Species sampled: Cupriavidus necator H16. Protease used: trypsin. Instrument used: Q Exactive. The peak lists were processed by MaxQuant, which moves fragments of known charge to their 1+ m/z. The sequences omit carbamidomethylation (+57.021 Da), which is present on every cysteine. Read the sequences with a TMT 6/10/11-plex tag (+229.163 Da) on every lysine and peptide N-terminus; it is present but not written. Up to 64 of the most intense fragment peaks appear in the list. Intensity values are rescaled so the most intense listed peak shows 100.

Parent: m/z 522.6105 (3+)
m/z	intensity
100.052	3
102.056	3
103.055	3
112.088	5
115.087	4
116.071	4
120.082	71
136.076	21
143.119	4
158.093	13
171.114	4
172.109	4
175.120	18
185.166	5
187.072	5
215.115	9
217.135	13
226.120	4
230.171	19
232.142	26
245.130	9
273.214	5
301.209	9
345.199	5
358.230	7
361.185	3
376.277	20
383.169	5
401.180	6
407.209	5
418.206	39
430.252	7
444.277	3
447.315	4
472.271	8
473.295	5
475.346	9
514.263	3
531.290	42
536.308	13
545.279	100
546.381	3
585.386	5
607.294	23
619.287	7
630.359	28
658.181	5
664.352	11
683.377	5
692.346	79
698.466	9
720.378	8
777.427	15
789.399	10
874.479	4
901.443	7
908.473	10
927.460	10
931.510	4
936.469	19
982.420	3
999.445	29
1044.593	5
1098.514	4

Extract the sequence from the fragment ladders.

With a charge of 3+, the precursor at m/z 522.6105 amounts to 1564.810 Da as a neutral molecule.

y ions, from the C-terminus, starting at water plus a proton (19.018):
y1 175.120: +156.102 = R
y2 232.142: +57.022 = G
y3 361.185: +129.043 = E
y4 418.206: +57.021 = G
y5 531.290: +113.084 = L/I
y6 630.359: +99.069 = V
y7 777.427: +147.068 = F
y8 874.479: +97.052 = P
Beyond the last y ion, up to the whole peptide (MH+): 691.34 = a stretch that the mass alone does not identify

b ladder, read from the N-terminal end, beginning with a proton (1.007):
b1 301.209: +300.202 = A with the terminal +229.16
b2 430.252: +129.043 = E
b3 545.279: +115.027 = D
b4 692.346: +147.067 = F
b5 789.399: +97.053 = P
b6 936.469: +147.070 = F

The match is AEDFPFVLGEGR (calculated mass 1564.809 Da). Caveat: nothing in these steps tells L from I.

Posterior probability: 99%
Assigned peaks: 175.120 is y1, 232.142 is y2, 361.185 is y3, 418.206 is y4, 531.290 is y5, 630.359 is y6, 777.427 is y7, 874.479 is y8, 301.209 is b1, 430.252 is b2, 545.279 is b3, 692.346 is b4, 789.399 is b5, 936.469 is b6, 158.093 is y1-NH3, 215.115 is y2-NH3, 401.180 is y4-NH3, 514.263 is y5-NH3, 273.214 is a1, 664.352 is a4, 908.473 is a6, 143.119 is internal LG-CO, 171.114 is internal LG, 187.072 is internal GE, 217.135 is internal FP-CO, 245.130 is internal FP, 102.056 is imm. E, 112.088 is imm. R-NH3, 120.082 is imm. F, 230.171 is cleaved tag